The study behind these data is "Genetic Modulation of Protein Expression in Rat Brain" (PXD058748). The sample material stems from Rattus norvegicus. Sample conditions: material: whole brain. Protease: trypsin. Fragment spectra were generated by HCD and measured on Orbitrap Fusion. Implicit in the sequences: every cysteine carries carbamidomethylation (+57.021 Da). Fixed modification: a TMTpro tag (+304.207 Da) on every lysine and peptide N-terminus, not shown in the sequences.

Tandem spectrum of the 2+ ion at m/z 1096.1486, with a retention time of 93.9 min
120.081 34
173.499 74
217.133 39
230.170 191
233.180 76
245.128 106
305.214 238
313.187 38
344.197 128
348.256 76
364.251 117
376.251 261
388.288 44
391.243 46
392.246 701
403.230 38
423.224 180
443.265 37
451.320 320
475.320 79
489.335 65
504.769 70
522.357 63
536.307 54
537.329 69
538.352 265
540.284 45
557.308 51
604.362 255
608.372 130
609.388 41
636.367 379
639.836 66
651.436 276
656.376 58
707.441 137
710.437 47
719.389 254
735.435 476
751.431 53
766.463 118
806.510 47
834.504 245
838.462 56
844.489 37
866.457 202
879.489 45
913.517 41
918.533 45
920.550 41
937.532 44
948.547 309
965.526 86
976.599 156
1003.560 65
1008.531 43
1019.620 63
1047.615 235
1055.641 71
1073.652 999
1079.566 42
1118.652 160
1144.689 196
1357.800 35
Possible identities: {"SPFVVNVAPPLDLSK": 0.99}
Theoretical neutral mass: 2190.2909 Da
Precursor mass error: -3.8 ppm
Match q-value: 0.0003
Protein: Filamin-C (Flnc, D3ZHA0)
Protein's organism: Rattus norvegicus
Order taken from the database: P2-F3, P10-L11
Peak identities:
120.081 34 imm(F)
173.499 74 unassigned
217.133 39 internal PF-CO
230.170 191 unassigned
233.180 76 unassigned
245.128 106 internal PF
305.214 238 cleaved tag
313.187 38 internal VVN
344.197 128 internal PFV
348.256 76 unassigned
364.251 117 a1
376.251 261 unassigned
388.288 44 unassigned
391.243 46 unassigned
392.246 701 b1
403.230 38 unassigned
423.224 180 internal PPLD
443.265 37 internal PFVV
451.320 320 y1
475.320 79 unassigned
489.335 65 unassigned
504.769 70 unassigned
522.357 63 unassigned
536.307 54 internal PPLDL
537.329 69 y7++
538.352 265 y2
540.284 45 unassigned
557.308 51 internal PFVVN
604.362 255 unassigned
608.372 130 a3
609.388 41 unassigned
636.367 379 b3
639.836 66 unassigned
651.436 276 y3
656.376 58 internal PFVVNV
707.441 137 a4
710.437 47 unassigned
719.389 254 unassigned
735.435 476 b4
751.431 53 unassigned
766.463 118 y4
806.510 47 a5
834.504 245 b5
838.462 56 unassigned
844.489 37 unassigned
866.457 202 unassigned
879.489 45 unassigned
913.517 41 unassigned
918.533 45 unassigned
920.550 41 a6
937.532 44 unassigned
948.547 309 b6
965.526 86 unassigned
976.599 156 y6
1003.560 65 unassigned
1008.531 43 unassigned
1019.620 63 a7
1047.615 235 b7
1055.641 71 y7-H2O
1073.652 999 y7
1079.566 42 unassigned
1118.652 160 b8
1144.689 196 y8
1357.800 35 y10